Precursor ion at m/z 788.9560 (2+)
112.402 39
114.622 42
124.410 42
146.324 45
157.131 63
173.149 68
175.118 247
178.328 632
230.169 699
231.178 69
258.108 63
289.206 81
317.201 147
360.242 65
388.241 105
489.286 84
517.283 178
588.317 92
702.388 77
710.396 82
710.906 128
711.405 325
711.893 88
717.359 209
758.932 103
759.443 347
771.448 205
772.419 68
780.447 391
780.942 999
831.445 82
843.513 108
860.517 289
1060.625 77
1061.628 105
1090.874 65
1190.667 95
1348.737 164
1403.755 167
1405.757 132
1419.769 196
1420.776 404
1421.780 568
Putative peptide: (+229.16)-SAEAELQSK(+229.16)R 0.99
Modifications: a TMT 6/10/11-plex tag on the N-terminus and a TMT 6/10/11-plex tag on K9
Molecular formula: C61[13C]8H119N17[15N]2O22
Theoretical neutral mass: 1575.8986 Da
Precursor mass error: -0.7 ppm
Intensity explained: 29%
Backbone bonds with an ion: 6 of 9
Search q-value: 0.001
Species: Homo sapiens
Neutral mass: 1575.897 Da
Assignments: y1 +R (175.12), y7 (1060.63), b1 +(+229.16)-S (317.20), b2 +A (388.24), b3 +E (517.28), b4 +A (588.32), b5 +E (717.36), a1 (289.21), a2 (360.24), a3 (489.29), precursor-17(2+) (780.45), whole tag (230.17)

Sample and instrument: The sample analysed here came from Homo sapiens. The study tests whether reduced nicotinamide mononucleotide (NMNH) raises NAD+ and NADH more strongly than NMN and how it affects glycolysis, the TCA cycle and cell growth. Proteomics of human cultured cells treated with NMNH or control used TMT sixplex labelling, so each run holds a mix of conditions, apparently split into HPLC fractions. Sample conditions: material: cultured cells. Proteolysis was carried out with trypsin. Data were collected with HCD fragmentation on Orbitrap Fusion Lumos.